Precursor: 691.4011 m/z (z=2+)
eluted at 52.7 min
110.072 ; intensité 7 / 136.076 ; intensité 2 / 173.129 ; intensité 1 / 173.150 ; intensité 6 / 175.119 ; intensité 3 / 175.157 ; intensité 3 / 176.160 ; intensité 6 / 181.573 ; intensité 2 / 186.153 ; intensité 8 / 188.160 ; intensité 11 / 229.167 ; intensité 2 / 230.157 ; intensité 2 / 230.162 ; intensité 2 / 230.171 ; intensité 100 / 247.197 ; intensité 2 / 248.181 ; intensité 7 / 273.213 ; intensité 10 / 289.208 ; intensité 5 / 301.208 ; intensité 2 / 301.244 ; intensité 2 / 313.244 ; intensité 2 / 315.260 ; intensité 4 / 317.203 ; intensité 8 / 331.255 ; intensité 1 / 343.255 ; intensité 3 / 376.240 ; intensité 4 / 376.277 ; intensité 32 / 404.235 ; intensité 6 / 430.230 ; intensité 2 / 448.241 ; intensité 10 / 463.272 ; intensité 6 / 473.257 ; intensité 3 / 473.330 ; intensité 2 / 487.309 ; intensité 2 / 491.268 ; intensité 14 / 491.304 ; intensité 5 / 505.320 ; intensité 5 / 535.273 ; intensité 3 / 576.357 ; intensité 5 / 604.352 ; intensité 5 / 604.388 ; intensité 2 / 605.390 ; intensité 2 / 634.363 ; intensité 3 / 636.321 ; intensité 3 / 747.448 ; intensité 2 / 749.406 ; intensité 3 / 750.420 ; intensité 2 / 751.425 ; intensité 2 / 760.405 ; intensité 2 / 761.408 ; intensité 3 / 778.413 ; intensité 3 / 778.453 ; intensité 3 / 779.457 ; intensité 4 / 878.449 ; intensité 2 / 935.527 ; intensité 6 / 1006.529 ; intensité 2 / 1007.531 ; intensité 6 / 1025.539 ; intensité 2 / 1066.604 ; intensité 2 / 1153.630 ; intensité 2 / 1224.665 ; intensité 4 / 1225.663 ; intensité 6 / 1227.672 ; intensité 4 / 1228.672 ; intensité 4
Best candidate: (+229.16)-SSSISSIDK(+229.16) [99%]
Error: +0.8 ppm | Intensity explained: 55% | Bond coverage: 7 of 8 | Protein match: Syntaxin-binding protein 5-like (Stxbp5l, Q5DQR4) | Protein's organism: Mus musculus
What each peak is: 376.277 is y1, 491.304 is y2, 604.388 is y3, 778.453 is y5, 317.203 is b1, 404.235 is b2, 491.268 is b3, 604.352 is b4, 778.413 is b6, 1006.529 is b8, 473.257 is b3-H2O, 760.405 is b6-H2O, 289.208 is a1, 376.240 is a2, 463.272 is a3, 576.357 is a4, 750.420 is a6, 230.171 is cleaved tag

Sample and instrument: Organism: Mus musculus. Digestion enzyme: trypsin. Which instrument and fragmentation? Orbitrap Eclipse and HCD.